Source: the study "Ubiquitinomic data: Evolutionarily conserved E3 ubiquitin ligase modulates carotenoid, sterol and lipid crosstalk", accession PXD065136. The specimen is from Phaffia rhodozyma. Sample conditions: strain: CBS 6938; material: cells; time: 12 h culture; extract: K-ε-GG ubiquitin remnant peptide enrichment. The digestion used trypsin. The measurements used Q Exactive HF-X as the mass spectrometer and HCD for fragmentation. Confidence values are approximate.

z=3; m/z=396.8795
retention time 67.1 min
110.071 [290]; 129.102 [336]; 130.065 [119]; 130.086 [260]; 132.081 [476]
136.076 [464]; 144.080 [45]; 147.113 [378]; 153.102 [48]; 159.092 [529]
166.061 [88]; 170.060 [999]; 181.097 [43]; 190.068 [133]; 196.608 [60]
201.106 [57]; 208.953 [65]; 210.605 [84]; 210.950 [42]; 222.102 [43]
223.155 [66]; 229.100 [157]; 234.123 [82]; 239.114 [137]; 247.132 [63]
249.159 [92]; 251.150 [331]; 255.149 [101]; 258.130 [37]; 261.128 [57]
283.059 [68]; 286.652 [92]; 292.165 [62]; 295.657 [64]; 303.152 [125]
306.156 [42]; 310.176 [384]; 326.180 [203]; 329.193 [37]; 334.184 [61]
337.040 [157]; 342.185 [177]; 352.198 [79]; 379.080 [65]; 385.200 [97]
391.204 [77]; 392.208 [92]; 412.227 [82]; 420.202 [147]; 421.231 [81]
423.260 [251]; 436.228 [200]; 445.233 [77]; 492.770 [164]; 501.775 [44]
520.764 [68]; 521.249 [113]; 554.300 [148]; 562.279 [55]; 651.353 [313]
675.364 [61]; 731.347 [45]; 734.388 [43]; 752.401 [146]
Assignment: WLHTPMLYK
Confidence: 0.99
Chemical formula: C58H85N13O12S
Precursor mass error: +0.4 ppm
Cleavages seen: 8 of 8
Observed mass: 1187.617 Da
Fragment ions: 147.11 = y1 | 310.18 = y2 | 423.26 = y3 | 554.30 = y4 | 651.35 = y5 | 326.18 = y5++ | 752.40 = y6 | 445.23 = y7++ | 501.78 = y8++ | 129.10 = y1-H2O | 130.09 = y1-NH3 | 292.17 = y2-H2O | 734.39 = y6-H2O | 436.23 = y7-H2O++ | 492.77 = y8-H2O++ | 391.20 = prec-NH3+++ | 201.11 = int(PM-CO) | 223.16 = int(LH-CO) | 229.10 = int(PM) | 239.11 = int(HT) | 251.15 = int(LH) | 342.19 = int(PML) | 352.20 = int(LHT) | 110.07 = imm. H | 136.08 = imm. Y | 159.09 = imm. W